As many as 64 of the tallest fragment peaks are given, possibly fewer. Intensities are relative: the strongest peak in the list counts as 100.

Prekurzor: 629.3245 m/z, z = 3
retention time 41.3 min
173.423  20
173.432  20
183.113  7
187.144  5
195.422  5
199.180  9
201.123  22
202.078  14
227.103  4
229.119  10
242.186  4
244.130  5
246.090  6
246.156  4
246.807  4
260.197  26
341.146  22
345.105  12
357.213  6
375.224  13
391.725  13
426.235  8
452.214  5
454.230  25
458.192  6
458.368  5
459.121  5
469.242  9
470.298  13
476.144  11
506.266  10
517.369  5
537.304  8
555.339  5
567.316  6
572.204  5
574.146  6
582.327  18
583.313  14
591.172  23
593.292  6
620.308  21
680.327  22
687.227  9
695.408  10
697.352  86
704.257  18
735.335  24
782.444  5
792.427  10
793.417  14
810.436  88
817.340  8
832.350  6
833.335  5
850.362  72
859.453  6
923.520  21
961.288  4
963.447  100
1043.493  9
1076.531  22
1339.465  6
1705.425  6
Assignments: y2 +IK 260.197; y3 +D 375.224; y4 +M 506.266; y5 +N 620.308; y6 +D 735.335; y7 +D 850.362; y8 +L 963.447; y9 +L 1076.531; b2 +DL 229.119; b3 +K 357.213; b5 +PE 583.313; b6 +N 697.352; b7 +I 810.436; b8 +L 923.520; y2-H2O 242.186; y7-H2O 832.350; y7-NH3 833.335; b6-NH3 680.327; b7-H2O 792.427; b7-NH3 793.417; b10-H2O 2+ 567.316; a2 201.123; a7 782.444; internal-PE 227.103; internal-NM 246.090; internal-PEN 341.146; internal-DDN 345.105; internal-PENI 454.230; internal-LDDN 458.192; internal-KPEN 469.242; internal-DDNM 476.144
Putative peptide: DLKPENILLDDNMDIK [very strong, 99%]
PTMs: none
Molecular formula: C81H136N20O29S
Monoisotopic mass: 1884.9503 Da
Mass error: +0.7 ppm
Share of listed intensity explained: 70%
Bonds covered: 12 of 15
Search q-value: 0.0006
Order not fixed by the main ion series: D1-L2, P4-E5, I15-K16

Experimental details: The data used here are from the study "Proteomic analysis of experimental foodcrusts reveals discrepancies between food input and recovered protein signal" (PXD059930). Digestion was done with trypsin. Measured on Orbitrap Fusion (HCD).